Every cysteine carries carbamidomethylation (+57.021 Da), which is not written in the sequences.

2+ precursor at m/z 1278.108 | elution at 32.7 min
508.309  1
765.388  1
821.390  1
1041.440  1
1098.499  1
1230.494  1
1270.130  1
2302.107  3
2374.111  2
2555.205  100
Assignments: 2555.21: precursor | 2374.11: b21 | 765.39: y6
Call: QIGIYSPNGQQYTPQDREQVAY - uncertain, 60%

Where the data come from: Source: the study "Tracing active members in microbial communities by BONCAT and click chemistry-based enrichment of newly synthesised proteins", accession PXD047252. Species listed for the study: Saccharomyces cerevisiae and Escherichia coli str. K-12 substr. W3110. Sample details: extract: newly synthesised protein eluate (amino acid-blocked streptavidin beads). Proteins were digested with trypsin. Source instrument: Bruker Daltonics timsTOF series.